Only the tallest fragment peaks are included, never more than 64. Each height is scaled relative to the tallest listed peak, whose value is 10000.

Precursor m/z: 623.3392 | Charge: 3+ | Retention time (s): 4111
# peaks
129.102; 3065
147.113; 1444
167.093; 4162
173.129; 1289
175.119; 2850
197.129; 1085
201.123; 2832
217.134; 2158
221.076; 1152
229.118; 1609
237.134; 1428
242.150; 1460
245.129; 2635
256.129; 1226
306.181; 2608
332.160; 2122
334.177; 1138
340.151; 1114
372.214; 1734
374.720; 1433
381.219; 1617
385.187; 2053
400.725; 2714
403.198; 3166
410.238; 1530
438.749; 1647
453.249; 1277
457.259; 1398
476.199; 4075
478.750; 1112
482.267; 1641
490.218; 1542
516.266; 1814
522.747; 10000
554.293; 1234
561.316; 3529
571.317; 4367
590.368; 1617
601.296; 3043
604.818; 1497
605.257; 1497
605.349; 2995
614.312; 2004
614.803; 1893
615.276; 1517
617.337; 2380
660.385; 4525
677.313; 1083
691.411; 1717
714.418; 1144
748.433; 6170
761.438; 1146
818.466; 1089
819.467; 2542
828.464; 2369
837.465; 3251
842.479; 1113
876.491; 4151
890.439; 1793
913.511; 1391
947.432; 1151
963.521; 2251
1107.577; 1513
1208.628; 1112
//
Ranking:
  (+57.02)-HPVVAVTGSSGAGTSTVKR [tentative]
  H(+57.02)PVVAVTGSSGAGTSTVKR [speculative]
Positional isomers that this scan does not fully resolve.
Precursor neutral mass: 1866.996 Da
Fragment matches, assuming the first: a(1) (167.093), int(VT-28) (173.129), y(1) (175.119), int(PV) (197.129), int(VT) (201.123), b(7)-18(2+) (372.214), y(7)(2+) (374.720), b(7)(2+) (381.219), b(8)-18(2+) (400.725), y(8)(2+) (410.238), y(9)(2+) (438.749), b(9)(2+) (453.249), y(10)(2+) (482.267), b(11)-18(2+) (516.266), y(12)(2+) (554.293), b(5) (561.316), y(5) (590.368), y(13)(2+) (604.818), parent-18(3+) (617.337), b(6) (660.385), y(6) (691.411), y(7) (748.433), b(7) (761.438), y(8) (819.467), y(18)-18(2+) (828.464), y(18)(2+) (837.465), y(9) (876.491), y(10) (963.521), y(12) (1107.577), y(13) (1208.628)

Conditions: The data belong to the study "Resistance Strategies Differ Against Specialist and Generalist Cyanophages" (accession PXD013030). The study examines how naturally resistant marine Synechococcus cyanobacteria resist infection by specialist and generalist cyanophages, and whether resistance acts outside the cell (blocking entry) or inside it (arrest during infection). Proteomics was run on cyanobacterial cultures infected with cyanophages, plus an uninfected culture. Recorded for this sample: organism: Synechococcus; treatment: cyanophage infection. Protein cleavage by trypsin. For these measurements the instrument was Q Exactive and fragmentation was done by HCD.